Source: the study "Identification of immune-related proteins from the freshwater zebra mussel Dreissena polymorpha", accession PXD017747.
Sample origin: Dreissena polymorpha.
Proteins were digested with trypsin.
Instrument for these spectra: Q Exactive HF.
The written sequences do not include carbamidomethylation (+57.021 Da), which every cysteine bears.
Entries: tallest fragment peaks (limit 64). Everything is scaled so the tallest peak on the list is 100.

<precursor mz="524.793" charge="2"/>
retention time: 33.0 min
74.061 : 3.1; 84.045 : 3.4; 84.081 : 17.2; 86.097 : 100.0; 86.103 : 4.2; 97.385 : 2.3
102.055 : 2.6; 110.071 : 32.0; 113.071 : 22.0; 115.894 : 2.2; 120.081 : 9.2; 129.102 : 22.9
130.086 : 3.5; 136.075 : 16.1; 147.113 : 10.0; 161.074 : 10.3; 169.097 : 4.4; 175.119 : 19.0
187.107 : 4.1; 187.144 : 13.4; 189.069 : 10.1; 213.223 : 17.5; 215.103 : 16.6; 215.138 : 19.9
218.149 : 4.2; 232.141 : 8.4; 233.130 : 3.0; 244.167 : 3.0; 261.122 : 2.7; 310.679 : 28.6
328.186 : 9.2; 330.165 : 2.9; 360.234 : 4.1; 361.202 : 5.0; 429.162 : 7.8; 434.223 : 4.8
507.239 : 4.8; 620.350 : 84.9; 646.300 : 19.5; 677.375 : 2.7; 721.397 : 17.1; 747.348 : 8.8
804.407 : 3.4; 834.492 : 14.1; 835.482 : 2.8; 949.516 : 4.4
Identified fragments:
- 175.119: y1
- 232.141: y2
- 360.234: y3
- 620.350: y5
- 310.679: y5^2+
- 721.397: y6
- 361.202: y6^2+
- 834.492: y7
- 949.516: y8
- 215.103: b2
- 328.186: b3
- 187.107: a2
- 187.144: int. LT-CO
- 215.138: int. LT
- 233.130: int. PY-CO
- 261.122: int. PY
- 330.165: int. DLT
- 74.061: imm. T
- 84.081: imm. K-NH3
- 86.097: imm. L/I
- 136.075: imm. Y
Shortlist:
  VDLTPYKGR - very strong, 99%
Mods: none
Theoretical neutral mass: 1047.5713 Da
Share of listed intensity explained: 64%
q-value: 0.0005